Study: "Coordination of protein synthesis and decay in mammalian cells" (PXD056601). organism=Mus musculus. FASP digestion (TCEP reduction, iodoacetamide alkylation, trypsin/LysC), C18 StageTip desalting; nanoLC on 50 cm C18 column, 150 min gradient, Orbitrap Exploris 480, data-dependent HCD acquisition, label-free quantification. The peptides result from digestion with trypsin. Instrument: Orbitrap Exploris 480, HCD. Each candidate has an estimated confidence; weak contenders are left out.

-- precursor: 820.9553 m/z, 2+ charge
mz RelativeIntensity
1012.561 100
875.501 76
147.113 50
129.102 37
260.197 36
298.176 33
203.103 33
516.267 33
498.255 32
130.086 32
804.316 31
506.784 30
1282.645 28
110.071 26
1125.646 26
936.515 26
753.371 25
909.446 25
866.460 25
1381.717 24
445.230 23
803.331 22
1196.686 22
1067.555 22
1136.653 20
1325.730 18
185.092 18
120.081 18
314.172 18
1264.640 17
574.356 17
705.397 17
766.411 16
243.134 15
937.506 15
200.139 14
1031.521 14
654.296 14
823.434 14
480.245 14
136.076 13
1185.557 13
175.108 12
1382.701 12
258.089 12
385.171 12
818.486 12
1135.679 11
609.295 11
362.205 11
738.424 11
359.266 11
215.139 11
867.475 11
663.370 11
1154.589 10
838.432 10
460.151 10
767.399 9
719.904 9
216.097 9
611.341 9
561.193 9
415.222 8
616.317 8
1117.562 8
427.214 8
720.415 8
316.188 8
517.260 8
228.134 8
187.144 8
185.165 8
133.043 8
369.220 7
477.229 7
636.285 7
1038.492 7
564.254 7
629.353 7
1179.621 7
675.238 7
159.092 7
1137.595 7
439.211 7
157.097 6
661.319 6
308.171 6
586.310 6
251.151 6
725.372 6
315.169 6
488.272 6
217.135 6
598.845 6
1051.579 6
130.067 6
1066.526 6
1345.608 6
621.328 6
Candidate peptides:
#1 TTIEAIHGLMSQVIK	99%
Elemental formula: C72H125N19O22S; Explained intensity: 65%; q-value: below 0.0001; Taxon: Mus musculus
Ion assignments:
  110.071 Imm-H
  129.102 y1-H2O
  130.086 y1-NH3
  147.113 y1
  175.108 a2
  185.092 b2-H2O
  187.144 TI-CO internal
  200.139 QV-CO internal
  203.103 b2
  215.139 TI internal
  216.097 SQ internal
  228.134 QV internal
  243.134 IE internal
  251.151 IH internal
  260.197 y2
  298.176 b3-H2O
  308.171 IHG internal
  314.172 IEA internal
  315.169 SQV internal
  316.188 b3
  359.266 y3
  415.222 TIEA internal
  439.211 HGLM internal
  445.230 b4
  488.272 a5
  498.255 b5-H2O
  506.784 y9++
  516.267 b5
  574.356 y5
  598.845 y11++
  611.341 b6-H2O
  629.353 b6
  663.370 y12++
  705.397 y6
  719.904 y13++
  766.411 b7
  818.486 y7
  823.434 b8
  875.501 y8
  936.515 b9
  1012.561 y9
  1067.555 b10
  1125.646 y10
  1154.589 b11
  1196.686 y11
  1264.640 b12-H2O
  1282.645 b12
  1325.730 y12
  1381.717 b13